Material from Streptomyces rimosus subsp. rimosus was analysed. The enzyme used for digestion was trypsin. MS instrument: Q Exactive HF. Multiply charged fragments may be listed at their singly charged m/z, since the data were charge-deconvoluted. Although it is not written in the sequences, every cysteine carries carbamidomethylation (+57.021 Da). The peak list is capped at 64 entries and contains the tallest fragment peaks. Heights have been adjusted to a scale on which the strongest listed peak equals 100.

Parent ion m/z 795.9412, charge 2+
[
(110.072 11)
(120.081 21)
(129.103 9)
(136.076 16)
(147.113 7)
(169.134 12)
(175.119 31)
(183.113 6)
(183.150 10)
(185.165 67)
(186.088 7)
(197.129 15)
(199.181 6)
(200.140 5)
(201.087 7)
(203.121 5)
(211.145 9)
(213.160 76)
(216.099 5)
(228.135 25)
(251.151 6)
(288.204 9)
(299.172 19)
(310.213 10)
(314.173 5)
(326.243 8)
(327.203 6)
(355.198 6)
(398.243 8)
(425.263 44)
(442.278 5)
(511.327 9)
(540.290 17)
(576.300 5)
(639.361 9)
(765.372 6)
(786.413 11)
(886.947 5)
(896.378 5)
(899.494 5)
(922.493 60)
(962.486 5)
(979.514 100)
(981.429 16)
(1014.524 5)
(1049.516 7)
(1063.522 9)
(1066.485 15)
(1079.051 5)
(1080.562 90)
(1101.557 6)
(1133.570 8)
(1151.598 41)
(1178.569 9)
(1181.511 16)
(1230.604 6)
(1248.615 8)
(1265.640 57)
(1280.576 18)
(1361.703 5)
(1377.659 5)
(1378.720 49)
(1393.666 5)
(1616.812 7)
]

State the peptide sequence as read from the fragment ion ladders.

The precursor ion at m/z 795.9412 carries charge 2+, so its neutral mass is 1589.868 Da.

y ions: C-terminus first, starting mass water plus a proton (19.018):
y1 175.119: +156.101 = R
y2 288.204: +113.085 = L/I
y3 425.263: +137.059 = H
y4 540.290: +115.027 = D
y5 639.361: +99.071 = V
y7 922.493: +283.132 = a gap, perhaps P + W
y8 979.514: +57.021 = G
y9 1080.562: +101.048 = T
y10 1151.598: +71.036 = A
y11 1265.640: +114.042 = N
y12 1378.720: +113.080 = L/I
How far from the last y ion to MH+? 212.16 = a gap, perhaps L/I + V

b series from the N-terminal end, starting value H+ (1.007):
b2 213.160: +212.153 = a gap, perhaps L/I + V
b3 326.243: +113.083 = L/I
b5 511.327: +185.084 = a gap, perhaps A + N, or G + Q

Combined: (212.153 Da)LNATG(283.132 Da)VDHLR. These steps give only the mass of each gap. Mass does not tell L from I, so L stands for either.

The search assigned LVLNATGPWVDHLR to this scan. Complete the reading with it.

- LV: calculated 212.152, observed 212.153
- PW: calculated 283.132, observed 283.132
Peptide mass: 1589.868 Da (calculated).

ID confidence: high
Peak labels: {"y8": 979.514, "y9": 1080.562, "b2": 213.160, "a2": 185.165, "y7": 922.493, "y11": 1265.640, "y12": 1378.720, "y3": 425.263, "y10": 1151.598, "y1": 175.119, "internal LN": 228.135, "internal LNA": 299.172, "y4": 540.290, "imm H": 110.072, "b5": 511.327, "y5": 639.361, "y2": 288.204, "internal VLNA": 398.243, "b3": 326.243, "y11-NH3": 1248.615, "internal NA": 186.088, "internal HL": 251.151, "internal VLN": 327.203, "y12-NH3": 1361.703, "y8-NH3": 962.486, "internal LN-CO": 200.140, "y10++": 576.300}